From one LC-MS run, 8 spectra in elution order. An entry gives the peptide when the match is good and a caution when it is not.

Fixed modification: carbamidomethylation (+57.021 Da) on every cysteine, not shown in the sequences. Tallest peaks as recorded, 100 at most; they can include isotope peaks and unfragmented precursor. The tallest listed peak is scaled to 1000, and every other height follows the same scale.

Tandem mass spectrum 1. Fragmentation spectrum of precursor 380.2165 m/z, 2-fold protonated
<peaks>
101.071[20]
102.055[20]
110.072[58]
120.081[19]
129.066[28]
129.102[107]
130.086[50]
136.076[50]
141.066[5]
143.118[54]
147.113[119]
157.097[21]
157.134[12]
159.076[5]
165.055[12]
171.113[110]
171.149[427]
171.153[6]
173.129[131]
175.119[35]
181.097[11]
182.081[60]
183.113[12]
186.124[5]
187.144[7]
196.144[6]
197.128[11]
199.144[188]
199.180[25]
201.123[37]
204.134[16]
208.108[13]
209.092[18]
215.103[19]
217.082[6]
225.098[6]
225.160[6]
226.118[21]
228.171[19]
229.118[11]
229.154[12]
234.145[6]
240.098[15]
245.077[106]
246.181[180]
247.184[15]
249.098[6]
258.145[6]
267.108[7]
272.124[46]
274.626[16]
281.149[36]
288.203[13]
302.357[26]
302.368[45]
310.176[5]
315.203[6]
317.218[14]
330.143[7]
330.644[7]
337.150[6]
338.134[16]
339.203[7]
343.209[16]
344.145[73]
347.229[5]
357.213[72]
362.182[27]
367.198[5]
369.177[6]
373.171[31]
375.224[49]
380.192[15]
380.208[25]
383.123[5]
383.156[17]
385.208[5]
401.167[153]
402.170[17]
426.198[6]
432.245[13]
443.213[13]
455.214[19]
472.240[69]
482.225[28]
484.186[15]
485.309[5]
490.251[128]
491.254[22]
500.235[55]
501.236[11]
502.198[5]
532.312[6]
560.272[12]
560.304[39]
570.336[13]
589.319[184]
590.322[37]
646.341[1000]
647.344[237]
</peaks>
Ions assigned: y_1 147.113 | y_2 246.181 | y_3 375.224 | y_4 490.251 | y_5 589.319 | y_6 646.341 | b_2 171.113 | b_4 385.208 | y_1-H2O 129.102 | y_1-NH3 130.086 | y_2-H2O 228.171 | y_2-NH3 229.154 | y_3-H2O 357.213 | y_4-H2O 472.240 | b_4-H2O 367.198 | a_2 143.118 | GV internal 157.097 | EV-CO internal 201.123 | VD internal 215.103 | DE-CO internal 217.082 | EV internal 229.118 | DE internal 245.077 | GVD internal 272.124 | VDE internal 344.145 | GVDE internal 401.167 | VDEV internal 443.213 | imm(E) 102.055 | y_2 isotope 247.184 | GVDE internal isotope 402.170 | y_4 isotope 491.254 | y_5 isotope 590.322 | y_6 isotope 647.344
Leading candidate: IGVDEVK
Probability correct: 98%
Chemical formula: C33H58N8O12
Theoretical neutral mass: 758.4174 Da
Precursor error: +1.4 ppm
Backbone bonds with an ion: 6 of 6

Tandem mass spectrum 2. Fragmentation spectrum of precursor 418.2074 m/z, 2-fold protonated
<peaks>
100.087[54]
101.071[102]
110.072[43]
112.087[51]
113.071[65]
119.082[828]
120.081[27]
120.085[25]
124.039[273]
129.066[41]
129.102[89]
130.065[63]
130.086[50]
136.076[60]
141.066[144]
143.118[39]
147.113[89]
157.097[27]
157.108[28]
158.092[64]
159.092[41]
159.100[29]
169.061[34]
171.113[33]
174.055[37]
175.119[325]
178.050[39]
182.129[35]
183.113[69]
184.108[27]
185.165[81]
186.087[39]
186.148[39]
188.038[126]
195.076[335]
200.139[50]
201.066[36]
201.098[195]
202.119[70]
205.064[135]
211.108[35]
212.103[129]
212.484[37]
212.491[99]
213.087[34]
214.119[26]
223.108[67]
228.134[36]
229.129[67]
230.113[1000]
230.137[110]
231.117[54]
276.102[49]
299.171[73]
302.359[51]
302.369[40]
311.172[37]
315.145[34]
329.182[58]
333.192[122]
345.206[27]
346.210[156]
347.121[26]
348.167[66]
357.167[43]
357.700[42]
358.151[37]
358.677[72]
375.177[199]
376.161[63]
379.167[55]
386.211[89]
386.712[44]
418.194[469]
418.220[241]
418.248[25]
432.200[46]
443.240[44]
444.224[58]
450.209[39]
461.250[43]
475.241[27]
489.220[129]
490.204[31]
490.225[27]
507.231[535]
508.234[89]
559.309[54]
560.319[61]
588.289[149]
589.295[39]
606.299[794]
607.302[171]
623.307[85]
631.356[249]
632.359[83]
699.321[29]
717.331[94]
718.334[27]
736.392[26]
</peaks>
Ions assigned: y_1 147.113 | y_2 333.192 | y_3 461.250 | y_4 560.319 | y_5 631.356 | b_2 205.064 | b_3 276.102 | y_1-H2O 129.102 | y_1-NH3 130.086 | y_3-H2O 443.240 | y_3-NH3 444.224 | b_2-CH4SO 141.066 | b_3-CH4SO 212.103 | b_4-CH4SO 311.172 | precursor-CH4SO++ 386.211 | imm(Q) 101.071 | imm(W) 159.092 | precursor-CH4SO++ isotope 386.712 | y_5 isotope 632.359
Leading candidate: GM[Oxidation]AVQWK
Probability correct: 70%

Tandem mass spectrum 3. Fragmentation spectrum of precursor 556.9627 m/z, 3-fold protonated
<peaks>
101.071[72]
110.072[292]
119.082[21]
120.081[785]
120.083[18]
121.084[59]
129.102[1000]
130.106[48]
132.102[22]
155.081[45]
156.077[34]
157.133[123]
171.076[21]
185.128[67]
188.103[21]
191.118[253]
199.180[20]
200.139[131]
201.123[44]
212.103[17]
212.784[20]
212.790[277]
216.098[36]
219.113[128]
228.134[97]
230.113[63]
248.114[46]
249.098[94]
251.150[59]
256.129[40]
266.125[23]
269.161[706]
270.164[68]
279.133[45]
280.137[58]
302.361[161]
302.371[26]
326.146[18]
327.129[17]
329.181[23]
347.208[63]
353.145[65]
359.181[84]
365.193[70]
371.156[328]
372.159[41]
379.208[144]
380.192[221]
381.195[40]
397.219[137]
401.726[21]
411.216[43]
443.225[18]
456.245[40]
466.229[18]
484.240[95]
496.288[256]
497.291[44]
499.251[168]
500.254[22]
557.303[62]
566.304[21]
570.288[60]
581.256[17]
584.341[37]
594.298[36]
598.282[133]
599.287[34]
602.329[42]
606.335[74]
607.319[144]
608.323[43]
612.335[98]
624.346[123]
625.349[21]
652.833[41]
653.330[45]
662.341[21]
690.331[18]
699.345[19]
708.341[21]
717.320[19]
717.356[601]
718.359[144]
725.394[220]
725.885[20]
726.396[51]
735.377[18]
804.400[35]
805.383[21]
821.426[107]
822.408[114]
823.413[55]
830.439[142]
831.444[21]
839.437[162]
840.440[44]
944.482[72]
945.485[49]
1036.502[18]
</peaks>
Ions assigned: -
Leading candidate: none found

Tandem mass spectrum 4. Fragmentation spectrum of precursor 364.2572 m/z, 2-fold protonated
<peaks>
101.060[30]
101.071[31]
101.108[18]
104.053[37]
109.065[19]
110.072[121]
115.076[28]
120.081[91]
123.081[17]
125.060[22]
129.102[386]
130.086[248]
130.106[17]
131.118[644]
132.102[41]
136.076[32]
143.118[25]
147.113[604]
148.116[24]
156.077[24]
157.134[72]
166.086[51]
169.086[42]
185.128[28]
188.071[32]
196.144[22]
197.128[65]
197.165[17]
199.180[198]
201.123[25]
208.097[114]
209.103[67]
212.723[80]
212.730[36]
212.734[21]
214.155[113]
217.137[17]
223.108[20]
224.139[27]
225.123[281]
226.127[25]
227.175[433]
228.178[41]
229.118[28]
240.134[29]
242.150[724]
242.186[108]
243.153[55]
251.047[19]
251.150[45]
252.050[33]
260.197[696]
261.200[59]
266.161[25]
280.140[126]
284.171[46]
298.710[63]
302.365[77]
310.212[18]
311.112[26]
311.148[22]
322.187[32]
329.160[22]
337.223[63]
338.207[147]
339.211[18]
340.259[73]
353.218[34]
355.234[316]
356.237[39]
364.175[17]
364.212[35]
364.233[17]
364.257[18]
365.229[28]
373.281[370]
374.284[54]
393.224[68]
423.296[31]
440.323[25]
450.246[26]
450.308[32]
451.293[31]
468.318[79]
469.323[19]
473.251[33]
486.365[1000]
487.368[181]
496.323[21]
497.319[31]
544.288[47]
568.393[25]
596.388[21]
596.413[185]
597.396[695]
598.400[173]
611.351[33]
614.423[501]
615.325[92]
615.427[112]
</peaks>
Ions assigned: y_1 147.113 | y_2 260.197 | y_3 373.281 | y_6 614.423 | b_2 185.128 | b_4 355.234 | b_5 468.318 | y_1-H2O 129.102 | y_1-NH3 130.086 | y_2-H2O 242.186 | y_6-NH3 597.396 | b_4-H2O 337.223 | b_5-H2O 450.308 | a_2 157.134 | a_5 440.323 | precursor++ 364.257 | AVA internal 242.150 | imm(K) 101.108 | y_1-H2O isotope 130.106 | y_1 isotope 148.116 | AVA internal isotope 243.153 | y_2 isotope 261.200 | b_4 isotope 356.237 | y_3 isotope 374.284 | b_5 isotope 469.323 | y_6-NH3 isotope 598.400 | y_6 isotope 615.427
Leading candidate: LAVALLK
Probability correct: 75%

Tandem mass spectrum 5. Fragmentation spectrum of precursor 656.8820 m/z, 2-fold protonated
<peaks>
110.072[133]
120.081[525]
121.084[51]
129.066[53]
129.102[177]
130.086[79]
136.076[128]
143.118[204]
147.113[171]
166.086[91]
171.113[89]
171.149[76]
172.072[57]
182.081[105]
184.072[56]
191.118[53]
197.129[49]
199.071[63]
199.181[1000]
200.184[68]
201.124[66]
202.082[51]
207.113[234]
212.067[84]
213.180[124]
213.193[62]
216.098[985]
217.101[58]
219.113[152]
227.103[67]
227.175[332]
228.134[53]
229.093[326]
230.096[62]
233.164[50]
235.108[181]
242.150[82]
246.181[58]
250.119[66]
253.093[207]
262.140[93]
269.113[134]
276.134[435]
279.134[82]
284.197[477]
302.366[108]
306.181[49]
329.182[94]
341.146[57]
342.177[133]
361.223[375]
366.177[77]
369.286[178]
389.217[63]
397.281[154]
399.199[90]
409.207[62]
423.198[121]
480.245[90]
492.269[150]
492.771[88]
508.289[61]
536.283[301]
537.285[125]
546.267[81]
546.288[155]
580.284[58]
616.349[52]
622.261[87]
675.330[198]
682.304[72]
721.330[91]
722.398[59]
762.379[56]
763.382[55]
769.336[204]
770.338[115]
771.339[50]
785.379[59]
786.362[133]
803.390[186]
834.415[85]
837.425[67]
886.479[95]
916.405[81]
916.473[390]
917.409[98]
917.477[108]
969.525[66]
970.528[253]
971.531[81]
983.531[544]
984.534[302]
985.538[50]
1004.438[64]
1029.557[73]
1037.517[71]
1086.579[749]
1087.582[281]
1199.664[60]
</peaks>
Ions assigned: y_1 147.113 | y_2 246.181 | y_5 546.288 | y_6 675.330 | y_7 803.390 | y_8 916.473 | y_9 1029.557 | y_10 1086.579 | y_11 1199.664 | b_2 227.175 | b_3 284.197 | b_4 397.281 | y_1-H2O 129.102 | y_1-NH3 130.086 | y_7-H2O 785.379 | y_7-NH3 786.362 | a_2 199.181 | a_4 369.286 | a_2 isotope 200.184 | y_8 isotope 917.477 | y_10 isotope 1087.582
Leading candidate: IIGLLQEGNEVK
Probability correct: 90%
Chemical formula: C58H101N15O19
Theoretical neutral mass: 1311.7398 Da
Precursor error: +7.3 ppm
Backbone bonds with an ion: 9 of 11
Organism: Legionella pneumophila

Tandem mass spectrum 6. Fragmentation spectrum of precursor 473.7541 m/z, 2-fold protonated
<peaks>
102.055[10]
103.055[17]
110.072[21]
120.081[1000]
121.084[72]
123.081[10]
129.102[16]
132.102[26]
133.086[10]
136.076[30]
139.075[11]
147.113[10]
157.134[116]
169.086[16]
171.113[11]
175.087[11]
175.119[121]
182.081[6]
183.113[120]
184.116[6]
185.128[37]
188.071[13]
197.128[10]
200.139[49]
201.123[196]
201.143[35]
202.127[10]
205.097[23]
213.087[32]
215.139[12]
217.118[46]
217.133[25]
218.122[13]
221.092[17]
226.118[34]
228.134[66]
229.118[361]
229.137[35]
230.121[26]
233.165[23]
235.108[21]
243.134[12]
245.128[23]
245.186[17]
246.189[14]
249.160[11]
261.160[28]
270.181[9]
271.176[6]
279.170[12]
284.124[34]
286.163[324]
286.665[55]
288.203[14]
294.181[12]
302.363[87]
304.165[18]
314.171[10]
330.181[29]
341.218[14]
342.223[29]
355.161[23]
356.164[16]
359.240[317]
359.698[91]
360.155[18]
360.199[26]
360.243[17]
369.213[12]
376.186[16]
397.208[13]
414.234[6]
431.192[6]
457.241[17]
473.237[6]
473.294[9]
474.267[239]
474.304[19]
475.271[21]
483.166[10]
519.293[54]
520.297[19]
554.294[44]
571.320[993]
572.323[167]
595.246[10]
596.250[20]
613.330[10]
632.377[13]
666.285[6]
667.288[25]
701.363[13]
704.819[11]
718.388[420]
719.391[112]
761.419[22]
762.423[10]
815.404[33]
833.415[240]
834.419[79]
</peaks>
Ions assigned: y_1 175.119 | y_2 288.203 | y_3 359.240 | y_5 571.320 | y_5++ 286.163 | y_6 718.388 | y_6++ 359.698 | y_7 833.415 | b_2 229.118 | b_3 376.186 | y_2-NH3 271.176 | y_4-NH3 457.241 | y_5-NH3 554.294 | y_6-NH3 701.363 | y_7-H2O 815.404 | a_2 201.123 | AL-CO internal 157.134 | AL internal 185.128 | PD internal 213.087 | FP-CO internal 217.133 | FP internal 245.128 | PDA internal 284.124 | DFP internal 360.155 | PDAL internal 397.208 | FPDA internal 431.192 | imm(F) 120.081 | imm(F) isotope 121.084 | a_2 isotope 202.127 | b_2 isotope 230.121 | y_5++ isotope 286.665 | y_6++ isotope 360.199 | y_5 isotope 572.323 | y_6 isotope 719.391 | y_7 isotope 834.419
Leading candidate: LDFPDALR
Probability correct: 90%
Chemical formula: C43H67N11O13
Theoretical neutral mass: 945.4920 Da
Precursor error: +1.8 ppm
Backbone bonds with an ion: 6 of 7

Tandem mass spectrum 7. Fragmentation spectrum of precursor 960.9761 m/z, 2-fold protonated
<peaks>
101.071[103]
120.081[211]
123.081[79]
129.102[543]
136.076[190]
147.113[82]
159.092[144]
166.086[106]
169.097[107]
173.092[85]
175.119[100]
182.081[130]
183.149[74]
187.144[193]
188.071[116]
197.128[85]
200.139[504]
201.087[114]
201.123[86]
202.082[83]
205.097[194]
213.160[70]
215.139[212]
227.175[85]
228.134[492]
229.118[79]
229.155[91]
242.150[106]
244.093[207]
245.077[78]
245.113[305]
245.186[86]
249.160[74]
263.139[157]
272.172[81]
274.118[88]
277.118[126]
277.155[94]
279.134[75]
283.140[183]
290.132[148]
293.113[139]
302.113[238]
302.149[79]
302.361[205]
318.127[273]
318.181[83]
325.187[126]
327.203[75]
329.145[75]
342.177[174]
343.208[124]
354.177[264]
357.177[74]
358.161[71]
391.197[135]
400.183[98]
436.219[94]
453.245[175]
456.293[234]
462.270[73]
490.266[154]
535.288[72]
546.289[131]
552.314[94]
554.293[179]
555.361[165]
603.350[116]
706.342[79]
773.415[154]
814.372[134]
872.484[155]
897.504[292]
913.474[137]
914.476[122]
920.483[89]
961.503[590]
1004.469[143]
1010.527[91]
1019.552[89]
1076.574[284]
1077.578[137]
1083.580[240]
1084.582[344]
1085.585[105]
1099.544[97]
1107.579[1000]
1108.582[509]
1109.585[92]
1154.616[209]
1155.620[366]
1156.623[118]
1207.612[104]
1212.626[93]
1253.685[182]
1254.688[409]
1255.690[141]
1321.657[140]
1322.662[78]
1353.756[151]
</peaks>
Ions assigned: y_1 175.119 | y_2 272.172 | y_3 343.208 | y_8 913.474 | y_9 1010.527 | y_10 1107.579 | y_10++ 554.293 | b_2 302.113 | b_7 814.372 | a_2 274.118 | imm(W) 159.092 | y_8 isotope 914.476 | y_10 isotope 1108.582 | y_10 2nd isotope 1109.585
Leading candidate: DWLGDNLPPDELNVAPR
Probability correct: 85%
Chemical formula: C85H129N23O28
Theoretical neutral mass: 1919.9377 Da
Precursor error: -0.0 ppm
Backbone bonds with an ion: 7 of 16
Organism: Legionella pneumophila

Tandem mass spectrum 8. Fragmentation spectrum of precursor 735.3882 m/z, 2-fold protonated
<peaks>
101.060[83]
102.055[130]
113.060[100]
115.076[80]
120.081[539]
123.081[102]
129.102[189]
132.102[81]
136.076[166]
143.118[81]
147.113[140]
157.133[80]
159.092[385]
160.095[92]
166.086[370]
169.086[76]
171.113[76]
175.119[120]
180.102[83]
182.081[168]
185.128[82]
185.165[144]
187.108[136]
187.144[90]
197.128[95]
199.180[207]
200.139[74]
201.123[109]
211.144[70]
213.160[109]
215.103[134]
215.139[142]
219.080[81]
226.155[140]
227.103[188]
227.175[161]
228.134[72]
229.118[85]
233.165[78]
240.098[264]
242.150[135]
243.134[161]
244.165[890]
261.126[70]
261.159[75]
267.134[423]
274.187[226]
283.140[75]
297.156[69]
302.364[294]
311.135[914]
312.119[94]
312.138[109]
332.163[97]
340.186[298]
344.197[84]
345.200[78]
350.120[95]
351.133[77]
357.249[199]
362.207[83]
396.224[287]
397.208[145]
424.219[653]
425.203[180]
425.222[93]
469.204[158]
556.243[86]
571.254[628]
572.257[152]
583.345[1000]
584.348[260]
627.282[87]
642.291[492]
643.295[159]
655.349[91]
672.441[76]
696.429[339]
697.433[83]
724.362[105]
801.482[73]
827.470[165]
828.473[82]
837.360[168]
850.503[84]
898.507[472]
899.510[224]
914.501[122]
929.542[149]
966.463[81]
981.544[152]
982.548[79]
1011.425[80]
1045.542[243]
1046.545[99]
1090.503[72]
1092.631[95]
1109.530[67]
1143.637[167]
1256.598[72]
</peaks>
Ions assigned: -
Leading candidate: no reliable match

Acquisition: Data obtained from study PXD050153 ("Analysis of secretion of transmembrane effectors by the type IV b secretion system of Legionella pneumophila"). Taxon: Legionella pneumophila. Peptides were generated by digestion with trypsin. Spectra were acquired by HCD fragmentation; the instrument was Q Exactive.